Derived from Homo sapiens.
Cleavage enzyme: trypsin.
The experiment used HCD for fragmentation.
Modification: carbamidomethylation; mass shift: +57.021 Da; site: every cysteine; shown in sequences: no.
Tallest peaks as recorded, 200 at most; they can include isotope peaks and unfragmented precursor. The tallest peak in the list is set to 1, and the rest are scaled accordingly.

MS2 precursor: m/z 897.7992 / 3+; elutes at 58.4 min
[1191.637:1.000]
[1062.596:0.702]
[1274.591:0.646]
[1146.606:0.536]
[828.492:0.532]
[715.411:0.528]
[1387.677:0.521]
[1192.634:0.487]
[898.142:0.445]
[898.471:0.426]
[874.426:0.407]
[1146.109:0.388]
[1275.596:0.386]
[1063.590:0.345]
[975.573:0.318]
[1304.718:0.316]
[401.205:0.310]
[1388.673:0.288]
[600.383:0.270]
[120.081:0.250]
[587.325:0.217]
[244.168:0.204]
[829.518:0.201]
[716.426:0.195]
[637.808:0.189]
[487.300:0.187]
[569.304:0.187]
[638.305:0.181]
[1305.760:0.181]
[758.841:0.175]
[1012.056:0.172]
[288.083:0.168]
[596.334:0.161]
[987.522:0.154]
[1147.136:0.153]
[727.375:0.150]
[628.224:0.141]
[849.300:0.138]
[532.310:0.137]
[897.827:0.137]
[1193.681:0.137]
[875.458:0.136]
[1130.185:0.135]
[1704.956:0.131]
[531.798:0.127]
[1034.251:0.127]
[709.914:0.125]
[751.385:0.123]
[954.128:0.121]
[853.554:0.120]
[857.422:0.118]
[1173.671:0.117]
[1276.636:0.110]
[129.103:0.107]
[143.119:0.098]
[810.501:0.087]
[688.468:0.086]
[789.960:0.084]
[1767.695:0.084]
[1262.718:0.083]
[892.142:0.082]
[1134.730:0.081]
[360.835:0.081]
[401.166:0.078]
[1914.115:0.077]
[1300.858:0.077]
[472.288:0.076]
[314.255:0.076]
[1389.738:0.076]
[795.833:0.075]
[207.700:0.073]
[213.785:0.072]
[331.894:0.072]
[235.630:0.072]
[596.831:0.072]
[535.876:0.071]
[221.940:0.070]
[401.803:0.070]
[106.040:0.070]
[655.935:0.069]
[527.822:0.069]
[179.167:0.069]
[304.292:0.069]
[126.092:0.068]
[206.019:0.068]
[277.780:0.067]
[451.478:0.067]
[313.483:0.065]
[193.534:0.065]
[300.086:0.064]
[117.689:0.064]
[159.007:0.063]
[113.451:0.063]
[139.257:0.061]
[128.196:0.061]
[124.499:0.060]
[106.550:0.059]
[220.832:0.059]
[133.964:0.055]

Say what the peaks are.
244.168 (y2 +PK); 487.300 (y4 +SR); 600.383 (y5 +I); 715.411 (y6 +D); 828.492 (y7 +L); 975.573 (y8 +F); 1062.596 (y9 +S); 531.798 (y9²⁺); 1191.637 (y10 +E); 596.334 (y10²⁺); 1304.718 (y11 +I); 1146.109 (y21²⁺); 401.205 (b3 +(ac)-KTE); 569.304 (b5 +PA); 727.375 (b7 +TG); 874.426 (b8 +F); 987.522 (b9 +I); 1274.591 (b12 +DGD); 637.808 (b12²⁺); 1387.677 (b13 +L); 129.103 (y1-H2O); 810.501 (y7-H2O); 587.325 (y10-H2O²⁺); 857.422 (b8-NH3); 143.119 (a1); 892.142 (p-NH3³⁺); 288.083 (int DGD); 401.166 (int IDGD); 120.081 (imm. F); 596.831 (y10²⁺ 13C); 638.305 (b12²⁺ 13C); 1146.606 (y21²⁺ 13C); 1192.634 (y10 13C); 1275.596 (b12 13C); 1388.673 (b13 13C)

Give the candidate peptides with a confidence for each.
(ac)-KTEPATGFIDGDLIESFLDISRPK, confident, 99%

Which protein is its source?
DNA damage-binding protein 1 (DDB1, Q16531), residues 1081 to 1104.

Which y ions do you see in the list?
y2, y4, y5, y6, y7, y8, y9, y10, y11 and y21.